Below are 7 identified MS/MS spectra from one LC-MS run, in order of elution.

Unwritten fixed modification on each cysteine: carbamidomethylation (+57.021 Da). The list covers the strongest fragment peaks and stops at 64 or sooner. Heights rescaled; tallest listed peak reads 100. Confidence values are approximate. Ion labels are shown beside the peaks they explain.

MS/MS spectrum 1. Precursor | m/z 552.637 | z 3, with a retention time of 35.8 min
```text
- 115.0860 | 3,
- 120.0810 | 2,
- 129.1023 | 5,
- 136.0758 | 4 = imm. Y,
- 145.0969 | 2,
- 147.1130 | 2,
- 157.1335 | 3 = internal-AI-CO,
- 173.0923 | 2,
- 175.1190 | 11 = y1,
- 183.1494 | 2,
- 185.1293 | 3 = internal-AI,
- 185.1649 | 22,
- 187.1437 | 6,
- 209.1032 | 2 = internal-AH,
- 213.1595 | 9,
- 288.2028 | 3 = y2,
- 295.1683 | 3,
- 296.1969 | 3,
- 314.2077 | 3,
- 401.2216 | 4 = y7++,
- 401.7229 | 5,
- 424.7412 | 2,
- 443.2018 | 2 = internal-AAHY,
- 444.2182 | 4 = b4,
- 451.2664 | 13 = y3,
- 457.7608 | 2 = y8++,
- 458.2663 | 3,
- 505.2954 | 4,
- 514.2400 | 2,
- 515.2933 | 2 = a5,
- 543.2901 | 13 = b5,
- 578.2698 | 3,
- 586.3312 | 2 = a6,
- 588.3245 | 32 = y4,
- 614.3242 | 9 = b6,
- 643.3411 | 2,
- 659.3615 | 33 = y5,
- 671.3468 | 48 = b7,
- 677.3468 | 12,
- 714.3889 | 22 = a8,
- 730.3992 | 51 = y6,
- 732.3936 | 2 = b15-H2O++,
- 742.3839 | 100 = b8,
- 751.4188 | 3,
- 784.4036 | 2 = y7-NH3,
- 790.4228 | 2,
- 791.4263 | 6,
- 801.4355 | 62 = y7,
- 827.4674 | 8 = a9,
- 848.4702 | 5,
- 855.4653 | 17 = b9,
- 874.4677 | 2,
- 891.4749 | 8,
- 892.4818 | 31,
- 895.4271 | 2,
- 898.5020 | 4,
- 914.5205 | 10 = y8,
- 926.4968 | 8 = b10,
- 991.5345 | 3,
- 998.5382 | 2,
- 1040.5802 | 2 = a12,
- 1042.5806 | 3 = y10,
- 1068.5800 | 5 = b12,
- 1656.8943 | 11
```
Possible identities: {"REASVAGAIAAAHYIR": "high"}
Chemical formula: C72H118N24O21
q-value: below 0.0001
Source protein: Fructose-bisphosphate aldolase (SMACR_08213, A0A8S8ZDL3)
Apparently also in the isolation window: IVTLGDGTTVK [z=2] - y1 147.1130, b2 213.1595, b3 314.2077, y5 505.2954, y7 677.3468, y9 891.4749

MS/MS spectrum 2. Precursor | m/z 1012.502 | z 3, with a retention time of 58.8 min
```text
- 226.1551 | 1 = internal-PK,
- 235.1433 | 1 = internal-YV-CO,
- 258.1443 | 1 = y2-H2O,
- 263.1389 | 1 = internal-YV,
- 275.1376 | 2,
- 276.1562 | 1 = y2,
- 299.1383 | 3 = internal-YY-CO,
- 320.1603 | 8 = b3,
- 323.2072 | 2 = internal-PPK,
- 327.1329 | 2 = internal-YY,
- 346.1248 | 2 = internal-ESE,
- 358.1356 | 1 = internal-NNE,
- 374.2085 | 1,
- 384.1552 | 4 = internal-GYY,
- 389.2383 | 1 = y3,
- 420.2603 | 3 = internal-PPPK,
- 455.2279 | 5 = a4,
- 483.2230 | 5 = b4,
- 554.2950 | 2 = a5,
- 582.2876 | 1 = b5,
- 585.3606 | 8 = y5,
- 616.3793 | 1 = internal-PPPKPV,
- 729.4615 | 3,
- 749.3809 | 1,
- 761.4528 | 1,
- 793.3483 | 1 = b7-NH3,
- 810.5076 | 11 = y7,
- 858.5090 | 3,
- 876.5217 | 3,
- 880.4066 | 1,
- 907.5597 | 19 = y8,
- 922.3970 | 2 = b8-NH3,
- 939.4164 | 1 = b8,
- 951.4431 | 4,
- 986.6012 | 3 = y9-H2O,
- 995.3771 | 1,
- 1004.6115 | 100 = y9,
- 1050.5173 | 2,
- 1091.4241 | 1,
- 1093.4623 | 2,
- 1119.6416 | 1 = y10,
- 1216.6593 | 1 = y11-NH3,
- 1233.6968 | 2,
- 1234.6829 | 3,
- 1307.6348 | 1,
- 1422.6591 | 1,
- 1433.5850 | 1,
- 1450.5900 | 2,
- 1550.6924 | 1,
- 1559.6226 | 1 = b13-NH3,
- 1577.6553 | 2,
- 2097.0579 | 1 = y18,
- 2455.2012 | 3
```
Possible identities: {"VGYYVNNEYESEELINDPPPKPVIEK": "fairly high"}
Chemical formula: C138H207N31O46
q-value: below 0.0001
Source protein: Histone chaperone (asf1, A0A8S8ZT78)

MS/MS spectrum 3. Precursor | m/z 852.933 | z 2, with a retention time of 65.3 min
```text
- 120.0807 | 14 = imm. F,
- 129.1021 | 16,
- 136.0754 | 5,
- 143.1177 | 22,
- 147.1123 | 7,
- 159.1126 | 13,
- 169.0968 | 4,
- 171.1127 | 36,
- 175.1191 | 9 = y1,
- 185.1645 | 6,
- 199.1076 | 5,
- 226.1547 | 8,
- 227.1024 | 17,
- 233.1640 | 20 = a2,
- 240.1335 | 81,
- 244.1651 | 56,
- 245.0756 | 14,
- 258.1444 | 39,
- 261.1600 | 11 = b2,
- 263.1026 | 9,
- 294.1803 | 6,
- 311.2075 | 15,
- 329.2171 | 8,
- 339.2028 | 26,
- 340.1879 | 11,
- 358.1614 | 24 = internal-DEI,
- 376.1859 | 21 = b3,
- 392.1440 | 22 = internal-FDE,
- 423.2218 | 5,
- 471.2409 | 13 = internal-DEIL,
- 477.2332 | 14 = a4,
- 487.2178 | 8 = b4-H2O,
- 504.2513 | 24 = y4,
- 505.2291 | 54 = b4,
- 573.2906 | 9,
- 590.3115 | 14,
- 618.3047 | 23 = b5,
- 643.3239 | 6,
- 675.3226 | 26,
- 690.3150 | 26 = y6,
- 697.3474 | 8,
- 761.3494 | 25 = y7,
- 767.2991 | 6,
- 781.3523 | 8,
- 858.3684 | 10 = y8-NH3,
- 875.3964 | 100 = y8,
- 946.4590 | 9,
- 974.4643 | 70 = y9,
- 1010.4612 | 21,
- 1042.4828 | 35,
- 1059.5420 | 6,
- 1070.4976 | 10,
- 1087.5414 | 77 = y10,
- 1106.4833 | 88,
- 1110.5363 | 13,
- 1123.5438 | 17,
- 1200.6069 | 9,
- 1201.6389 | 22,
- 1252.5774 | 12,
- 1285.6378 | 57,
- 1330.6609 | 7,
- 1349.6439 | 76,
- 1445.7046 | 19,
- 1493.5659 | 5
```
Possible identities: {"IFDEILVNAADNSQR": "high"}
Chemical formula: C73H117N21O26
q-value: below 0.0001
Source protein: DNA topoisomerase 2 (SMACR_01010, A0A8S8ZW60)
Apparently also in the isolation window: AVSVPELTQQM(ox)FDPK [z=2] - y1 147.1123, b2 171.1127, y2 244.1651, b3 258.1444, y6 781.3523, y8 1010.4612, y9 1123.5438, y10 1252.5774, y11 1349.6439

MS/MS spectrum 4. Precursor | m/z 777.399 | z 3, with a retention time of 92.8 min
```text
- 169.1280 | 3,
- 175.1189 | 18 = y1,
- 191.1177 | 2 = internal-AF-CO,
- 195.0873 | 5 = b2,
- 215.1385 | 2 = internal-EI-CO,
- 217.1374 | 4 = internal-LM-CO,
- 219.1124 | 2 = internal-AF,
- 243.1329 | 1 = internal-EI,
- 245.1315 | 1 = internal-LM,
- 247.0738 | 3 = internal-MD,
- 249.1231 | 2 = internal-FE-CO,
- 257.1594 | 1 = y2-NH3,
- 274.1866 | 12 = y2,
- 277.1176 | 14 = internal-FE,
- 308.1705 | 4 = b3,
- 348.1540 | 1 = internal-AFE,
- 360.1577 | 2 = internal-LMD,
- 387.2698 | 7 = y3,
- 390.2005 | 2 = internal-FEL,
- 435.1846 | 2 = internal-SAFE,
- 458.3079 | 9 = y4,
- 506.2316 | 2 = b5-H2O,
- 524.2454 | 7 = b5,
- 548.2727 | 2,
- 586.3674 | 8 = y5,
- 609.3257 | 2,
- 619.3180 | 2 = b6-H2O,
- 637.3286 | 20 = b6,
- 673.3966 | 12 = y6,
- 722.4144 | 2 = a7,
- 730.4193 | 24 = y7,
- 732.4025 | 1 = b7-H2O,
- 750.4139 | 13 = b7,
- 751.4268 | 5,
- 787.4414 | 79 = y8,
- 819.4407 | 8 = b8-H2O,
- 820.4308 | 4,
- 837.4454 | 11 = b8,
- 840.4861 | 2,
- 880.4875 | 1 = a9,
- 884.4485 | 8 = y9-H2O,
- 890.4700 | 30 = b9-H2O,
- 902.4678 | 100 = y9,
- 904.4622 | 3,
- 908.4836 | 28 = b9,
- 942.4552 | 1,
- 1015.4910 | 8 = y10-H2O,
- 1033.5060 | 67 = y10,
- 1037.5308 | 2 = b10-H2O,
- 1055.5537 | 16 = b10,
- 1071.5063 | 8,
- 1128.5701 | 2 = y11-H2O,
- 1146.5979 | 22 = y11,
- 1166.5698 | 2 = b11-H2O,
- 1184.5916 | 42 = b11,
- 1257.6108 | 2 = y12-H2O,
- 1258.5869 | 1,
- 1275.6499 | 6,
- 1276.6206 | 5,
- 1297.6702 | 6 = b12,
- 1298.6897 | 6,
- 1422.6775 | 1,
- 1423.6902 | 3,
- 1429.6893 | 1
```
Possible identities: {"GHLSEILSAFELMDGGSQALVR": "high"}
Chemical formula: C101H164N28O33S
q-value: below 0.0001
Source protein: D-lactate dehydrogenase (cytochrome) (SMACR_02202, A0A8S8ZRL6)

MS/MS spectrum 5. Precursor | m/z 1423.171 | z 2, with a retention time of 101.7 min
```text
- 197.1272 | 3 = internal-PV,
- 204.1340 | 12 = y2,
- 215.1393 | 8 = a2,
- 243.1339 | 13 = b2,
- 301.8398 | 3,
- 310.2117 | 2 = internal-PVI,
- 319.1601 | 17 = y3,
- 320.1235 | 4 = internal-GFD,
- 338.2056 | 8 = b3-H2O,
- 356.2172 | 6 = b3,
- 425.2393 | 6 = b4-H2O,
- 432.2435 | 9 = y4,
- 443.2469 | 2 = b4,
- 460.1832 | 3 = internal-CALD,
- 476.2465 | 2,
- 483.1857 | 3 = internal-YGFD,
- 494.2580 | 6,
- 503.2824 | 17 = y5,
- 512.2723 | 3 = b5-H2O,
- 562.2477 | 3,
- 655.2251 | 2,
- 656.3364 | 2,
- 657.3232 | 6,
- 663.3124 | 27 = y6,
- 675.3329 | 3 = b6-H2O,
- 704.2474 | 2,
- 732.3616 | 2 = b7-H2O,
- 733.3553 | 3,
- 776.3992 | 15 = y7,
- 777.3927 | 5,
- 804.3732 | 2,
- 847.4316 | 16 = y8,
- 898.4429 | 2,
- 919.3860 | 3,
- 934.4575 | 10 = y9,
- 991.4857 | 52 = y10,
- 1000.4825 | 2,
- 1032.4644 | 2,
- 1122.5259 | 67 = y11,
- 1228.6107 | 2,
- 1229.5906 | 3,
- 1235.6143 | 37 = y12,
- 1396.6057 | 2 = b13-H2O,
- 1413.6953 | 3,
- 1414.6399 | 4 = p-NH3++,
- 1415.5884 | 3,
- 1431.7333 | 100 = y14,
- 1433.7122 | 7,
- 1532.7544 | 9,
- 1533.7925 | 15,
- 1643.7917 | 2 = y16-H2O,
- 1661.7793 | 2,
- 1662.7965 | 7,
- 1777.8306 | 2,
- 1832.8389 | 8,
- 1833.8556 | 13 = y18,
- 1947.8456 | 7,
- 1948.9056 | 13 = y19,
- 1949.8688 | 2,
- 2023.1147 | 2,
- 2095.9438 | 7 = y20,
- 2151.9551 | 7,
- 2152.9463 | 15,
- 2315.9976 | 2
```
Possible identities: {"ELLSSYGFDGDETPVIMGSALCALDGK": "high"}
Chemical formula: C123H193N29O44S2
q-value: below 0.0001
Source protein: Elongation factor Tu (SMACR_02588, A0A8S8ZRP3)

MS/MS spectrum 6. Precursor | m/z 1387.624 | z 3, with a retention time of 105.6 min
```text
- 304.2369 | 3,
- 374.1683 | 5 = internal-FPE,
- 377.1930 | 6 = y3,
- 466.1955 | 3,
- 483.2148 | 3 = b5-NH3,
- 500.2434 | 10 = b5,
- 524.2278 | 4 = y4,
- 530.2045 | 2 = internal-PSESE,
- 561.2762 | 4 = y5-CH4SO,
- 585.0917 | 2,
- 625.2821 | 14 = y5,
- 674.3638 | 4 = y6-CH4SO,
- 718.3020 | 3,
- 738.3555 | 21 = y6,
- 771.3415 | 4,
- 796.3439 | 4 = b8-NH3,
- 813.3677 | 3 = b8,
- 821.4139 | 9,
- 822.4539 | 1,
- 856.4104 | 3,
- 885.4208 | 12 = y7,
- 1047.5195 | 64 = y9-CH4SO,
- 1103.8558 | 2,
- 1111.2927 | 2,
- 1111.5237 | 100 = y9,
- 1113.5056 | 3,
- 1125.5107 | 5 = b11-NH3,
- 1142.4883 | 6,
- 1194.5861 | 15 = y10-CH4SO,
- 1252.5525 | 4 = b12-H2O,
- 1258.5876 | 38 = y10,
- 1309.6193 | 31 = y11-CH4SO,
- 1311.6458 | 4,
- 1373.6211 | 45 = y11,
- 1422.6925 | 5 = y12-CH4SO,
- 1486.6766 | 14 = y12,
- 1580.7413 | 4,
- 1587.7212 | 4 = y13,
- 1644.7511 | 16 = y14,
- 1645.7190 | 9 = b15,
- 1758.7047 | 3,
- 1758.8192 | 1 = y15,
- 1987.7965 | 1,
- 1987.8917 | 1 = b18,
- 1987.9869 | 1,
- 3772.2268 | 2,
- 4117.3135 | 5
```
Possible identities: {"SLGQNPSESELQDM(ox)INEVDADNNGTIDFPEFLTM(ox)MAR": "fairly high"}
Chemical formula: C173H270N46O67S3
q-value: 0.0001
Source protein: Calmodulin (SMACR_04466, A0A8S8ZUQ1)

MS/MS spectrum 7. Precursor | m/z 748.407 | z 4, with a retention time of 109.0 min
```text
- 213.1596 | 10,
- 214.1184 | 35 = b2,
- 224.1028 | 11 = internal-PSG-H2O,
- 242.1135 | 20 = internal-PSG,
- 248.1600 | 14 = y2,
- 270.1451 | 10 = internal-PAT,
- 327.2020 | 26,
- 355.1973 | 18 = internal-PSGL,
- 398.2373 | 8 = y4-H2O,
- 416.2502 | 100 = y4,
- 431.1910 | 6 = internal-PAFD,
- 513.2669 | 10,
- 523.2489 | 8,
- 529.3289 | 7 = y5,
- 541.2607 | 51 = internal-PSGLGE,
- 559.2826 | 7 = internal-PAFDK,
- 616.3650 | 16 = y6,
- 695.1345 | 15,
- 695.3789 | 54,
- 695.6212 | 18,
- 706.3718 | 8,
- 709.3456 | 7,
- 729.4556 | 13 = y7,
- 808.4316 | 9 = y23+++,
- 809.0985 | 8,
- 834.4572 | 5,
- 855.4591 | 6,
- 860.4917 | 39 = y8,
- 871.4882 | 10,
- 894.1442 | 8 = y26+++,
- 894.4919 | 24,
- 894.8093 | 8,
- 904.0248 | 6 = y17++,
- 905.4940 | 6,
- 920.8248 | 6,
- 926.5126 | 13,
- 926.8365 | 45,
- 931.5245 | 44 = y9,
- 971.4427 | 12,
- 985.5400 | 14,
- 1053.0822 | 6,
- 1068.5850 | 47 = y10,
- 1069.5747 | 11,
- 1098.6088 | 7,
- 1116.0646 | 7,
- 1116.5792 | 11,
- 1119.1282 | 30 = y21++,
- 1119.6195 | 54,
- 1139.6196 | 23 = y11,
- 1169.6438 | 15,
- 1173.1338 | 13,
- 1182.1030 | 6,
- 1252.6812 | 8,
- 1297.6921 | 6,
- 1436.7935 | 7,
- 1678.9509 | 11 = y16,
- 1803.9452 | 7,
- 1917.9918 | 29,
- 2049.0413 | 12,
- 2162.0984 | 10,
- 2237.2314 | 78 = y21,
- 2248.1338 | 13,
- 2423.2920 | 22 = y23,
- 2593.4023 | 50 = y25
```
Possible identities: {"NVPSGLGEPAFDKLEALLAHAMLSIPATK": "high"}
Chemical formula: C135H220N34O40S
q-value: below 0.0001
Source protein: Chorismate synthase (SMACR_04156, A0A8S8ZSF5)

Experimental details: The specimen is from Sordaria macrospora. Sample details: strain: R19027 (wild type); genotype: wild type; genome: PRJNA391581; material: mycelium; time: 7 days; medium: BMM liquid medium; method: trypsin digestion, pH 8. Digestion was done with trypsin.